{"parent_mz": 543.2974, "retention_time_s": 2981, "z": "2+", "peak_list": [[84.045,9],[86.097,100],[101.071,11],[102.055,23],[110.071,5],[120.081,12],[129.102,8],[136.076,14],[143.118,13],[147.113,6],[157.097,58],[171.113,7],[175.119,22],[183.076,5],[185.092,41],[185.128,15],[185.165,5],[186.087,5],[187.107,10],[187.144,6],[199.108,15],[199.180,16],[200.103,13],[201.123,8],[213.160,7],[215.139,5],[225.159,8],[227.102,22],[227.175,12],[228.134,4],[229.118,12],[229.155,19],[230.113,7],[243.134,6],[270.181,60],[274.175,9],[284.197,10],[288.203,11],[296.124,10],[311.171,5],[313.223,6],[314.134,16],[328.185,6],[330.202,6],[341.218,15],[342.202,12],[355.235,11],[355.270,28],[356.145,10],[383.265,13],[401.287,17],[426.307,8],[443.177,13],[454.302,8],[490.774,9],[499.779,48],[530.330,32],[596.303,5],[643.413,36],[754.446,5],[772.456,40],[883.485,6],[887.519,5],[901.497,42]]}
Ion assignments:
immonium L/I: 86.097
a2: 157.097
y8 2+: 499.779
y7: 901.497
b2: 185.092
y6: 772.456
y5: 643.413
y4: 530.330
immonium E: 102.055
y1: 175.119
int. PE: 227.102
y3: 401.287
b3: 314.134
int. II-CO: 199.180
int. PE-CO: 199.108
b4: 443.177
int. II: 227.175
y2: 288.203
int. PEE: 356.145
b3-H2O: 296.124
immonium E-H2O: 84.045
y8-H2O 2+: 490.774
y7-H2O: 883.485
int. EI: 243.134
y6-H2O: 754.446
int. EI-CO: 215.139
ID: SPEEIEIIR (almost certain)
Molecular formula: C47H80N12O17
Calculated mass: 1084.5764 Da
Precursor mass error: +3.5 ppm
Share of listed intensity explained: 61%
Backbone bonds with an ion: 8 of 8
Protein's organism: Porites lobata
Order taken from the database: none

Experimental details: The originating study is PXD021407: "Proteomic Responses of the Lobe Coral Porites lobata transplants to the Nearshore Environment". This sample is of Porites lobata origin. Peptides were produced with trypsin as the protease. Run on Q Exactive, fragmented with HCD.